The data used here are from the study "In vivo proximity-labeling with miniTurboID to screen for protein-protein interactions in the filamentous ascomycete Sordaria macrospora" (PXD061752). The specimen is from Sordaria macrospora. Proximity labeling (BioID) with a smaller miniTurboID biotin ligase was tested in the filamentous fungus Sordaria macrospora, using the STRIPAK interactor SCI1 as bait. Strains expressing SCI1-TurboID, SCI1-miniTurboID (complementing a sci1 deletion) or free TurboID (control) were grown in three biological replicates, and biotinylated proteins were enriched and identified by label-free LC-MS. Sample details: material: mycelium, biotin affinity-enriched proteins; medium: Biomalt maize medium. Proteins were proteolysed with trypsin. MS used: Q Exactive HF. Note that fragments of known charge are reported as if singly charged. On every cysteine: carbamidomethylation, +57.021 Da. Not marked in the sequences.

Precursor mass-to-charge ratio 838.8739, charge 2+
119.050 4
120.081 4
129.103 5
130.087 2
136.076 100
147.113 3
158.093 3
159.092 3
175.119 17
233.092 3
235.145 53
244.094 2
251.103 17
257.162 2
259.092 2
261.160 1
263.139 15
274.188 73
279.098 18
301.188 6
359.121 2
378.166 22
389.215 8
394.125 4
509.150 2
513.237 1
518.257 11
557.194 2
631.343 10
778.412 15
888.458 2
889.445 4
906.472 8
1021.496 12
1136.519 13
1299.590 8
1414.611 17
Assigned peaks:
175.119 y(1)
274.188 y(2)
389.215 y(3)
518.257 y(4)
631.343 y(5)
778.412 y(6)
906.472 y(7)
1021.496 y(8)
1136.519 y(9)
1299.590 y(10)
1414.611 y(11)
263.139 b(2)
378.166 b(3)
158.093 y(1)-NH3
257.162 y(2)-NH3
888.458 y(7)-H2O
889.445 y(7)-NH3
235.145 a(2)
244.094 int. DQ
251.103 int. YD-CO
261.160 int. FI
279.098 int. YD
359.121 int. DDQ
394.125 int. DYD
509.150 int. DYDD
120.081 immonium F
136.076 immonium Y
Interpretation: VYDYDDQFIEDVR
Probability: 0.99
Elemental formula: C75H105N17O27
Theoretical neutral mass: 1675.7366 Da
Mass error: -2.0 ppm
Intensity explained: 93%
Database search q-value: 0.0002
From protein: Peptide transporter PTR2 (SMACR_07567, A0A8S8ZVS7)
Protein positions: 347-359
Organism: Sordaria macrospora
Measured neutral mass: 1675.733 Da